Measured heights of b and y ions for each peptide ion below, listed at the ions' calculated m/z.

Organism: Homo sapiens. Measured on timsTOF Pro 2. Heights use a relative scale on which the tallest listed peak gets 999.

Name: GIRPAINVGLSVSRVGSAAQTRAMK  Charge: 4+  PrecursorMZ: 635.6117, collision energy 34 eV
{304.698, 105} "b6++"
{327.214, 72} "b3"
{349.190, 52} "y3"
{361.719, 127} "b7++"
{367.703, 87} "y6++"
{403.221, 78} "y7++"
{411.253, 364} "b8++"
{424.267, 62} "b4"
{438.740, 82} "y8++"
{439.764, 288} "b9++"
{482.256, 87} "y9++"
{495.304, 201} "b5"
{496.306, 160} "b10++"
{505.292, 47} "y4"
{510.766, 70} "y10++"
{539.822, 135} "b11++"
{606.339, 177} "y5"
{608.388, 788} "b6"
{632.872, 78} "b13++"
{638.351, 109} "y12++"
{681.867, 351} "y13++"
{710.923, 71} "b14++"
{722.431, 384} "b7"
{731.401, 192} "y14++"
{734.398, 57} "y6"
{760.457, 44} "b15++"
{774.917, 999} "y15++"
{788.968, 95} "b16++"
{805.435, 72} "y7"
{821.499, 160} "b8"
{831.459, 122} "y16++"
{832.484, 52} "b17++"
{859.970, 549} "y17++"
{868.002, 179} "b18++"
{876.472, 21} "y8"
{878.521, 412} "b9"
{903.521, 66} "b19++"
{909.504, 93} "y18++"
{963.504, 51} "y9"
{966.526, 70} "y19++"
{967.550, 28} "b20++"
{991.605, 60} "b10"
{1020.526, 32} "y10"
{1023.068, 64} "y20++"
{1058.586, 42} "y21++"
{1078.637, 50} "b11"
{1107.113, 38} "y22++"
{1119.594, 85} "y11"

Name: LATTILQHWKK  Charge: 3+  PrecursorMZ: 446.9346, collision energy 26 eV
{275.208, 689} "y2"
{387.224, 619} "b4"
{420.248, 322} "y6++"
{461.287, 335} "y3"
{476.790, 999} "y7++"
{500.308, 721} "b5"
{527.314, 904} "y8++"
{577.838, 847} "y9++"
{598.346, 892} "y4"
{613.356, 828} "y10++"
{726.405, 790} "y5"
{839.489, 379} "y6"
{952.573, 544} "y7"
{1053.620, 493} "y8"

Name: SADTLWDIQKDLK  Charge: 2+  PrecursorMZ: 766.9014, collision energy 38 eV
{260.197, 999} "y2"
{274.103, 777} "b3"
{375.151, 925} "b4"
{375.224, 851} "y3"
{488.235, 548} "b5"
{503.319, 637} "y4"
{631.377, 718} "y5"
{674.314, 607} "b6"
{744.461, 407} "y6"
{789.341, 525} "b7"
{859.488, 503} "y7"
{1030.484, 355} "b9"
{1045.568, 836} "y8"
{1158.652, 674} "y9"
{1259.699, 385} "y10"
{1273.606, 592} "b11"
{1374.726, 259} "y11"
{1386.690, 437} "b12"

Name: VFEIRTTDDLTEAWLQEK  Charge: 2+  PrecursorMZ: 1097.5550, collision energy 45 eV
{517.298, 695} "y4"
{703.377, 266} "y5"
{962.494, 590} "b8"
{1077.521, 999} "b9"
{1117.589, 619} "y9"
{1190.605, 476} "b10"
{1491.733, 533} "b13"

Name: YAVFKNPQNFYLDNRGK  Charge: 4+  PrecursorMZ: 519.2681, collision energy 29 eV
{351.698, 970} "y6++"
{362.195, 596} "b6++"
{433.230, 695} "y7++"
{474.278, 175} "y4"
{481.245, 251} "b4"
{506.764, 614} "y8++"
{589.305, 719} "y5"
{605.306, 263} "b10++"
{609.340, 292} "b5"
{627.815, 841} "y10++"
{676.341, 526} "y11++"
{702.389, 911} "y6"
{723.382, 497} "b6"
{733.363, 508} "y12++"
{797.410, 999} "y13++"
{865.453, 841} "y7"
{870.944, 818} "y14++"
{920.479, 719} "y15++"
{1012.521, 129} "y8"
{1126.564, 315} "y9"
{1351.675, 222} "y11"

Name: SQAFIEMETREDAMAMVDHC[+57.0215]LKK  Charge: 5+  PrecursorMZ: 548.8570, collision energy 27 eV
{434.203, 779} "b4"
{547.287, 468} "b5"
{548.323, 914} "y4"
{551.281, 999} "y9++"
{676.330, 772} "b6"
{685.381, 879} "y5"
{800.408, 383} "y6"

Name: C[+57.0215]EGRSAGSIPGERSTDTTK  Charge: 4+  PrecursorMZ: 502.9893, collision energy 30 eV
{349.208, 298} "y3"
{404.712, 407} "y7++"
{459.709, 615} "b9++"
{464.235, 389} "y4"
{497.744, 579} "y9++"
{546.270, 999} "y10++"
{602.812, 434} "y11++"
{646.328, 475} "y12++"
{652.315, 303} "y6"
{661.272, 389} "b6"
{674.839, 529} "y13++"
{718.294, 199} "b7"
{773.357, 353} "b15++"
{805.326, 628} "b8"
{808.416, 344} "y7"
{918.410, 398} "b9"
{994.480, 461} "y9"
{1091.533, 212} "y10"

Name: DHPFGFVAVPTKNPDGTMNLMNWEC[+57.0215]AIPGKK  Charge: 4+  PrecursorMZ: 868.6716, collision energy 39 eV
{253.093, 401} "b2"
{332.229, 428} "y3"
{350.146, 291} "b3"
{400.690, 697} "b7++"
{429.282, 406} "y4"
{436.208, 500} "b8++"
{542.366, 379} "y5"
{544.781, 999} "y9++"
{601.803, 461} "y10++"
{613.403, 176} "y6"
{701.304, 587} "b6"
{705.862, 730} "b13++"
{773.434, 395} "y7"
{800.373, 505} "b7"
{871.410, 434} "b8"
{896.931, 412} "y15++"
{902.476, 467} "y8"
{925.442, 653} "y16++"
{970.478, 450} "b9"
{1013.478, 291} "b19++"
{1031.481, 609} "y18++"
{1070.020, 472} "b20++"
{1088.503, 467} "y19++"
{1088.556, 719} "y9"
{1135.540, 318} "b21++"
{1152.550, 631} "y20++"
{1192.562, 417} "b22++"
{1202.599, 269} "y10"
{1251.601, 373} "y22++"
{1285.601, 445} "b23++"
{1296.674, 373} "b12"
{1333.639, 340} "y11"
{1336.653, 362} "y24++"
{1350.123, 170} "b24++"
{1465.657, 434} "b26++"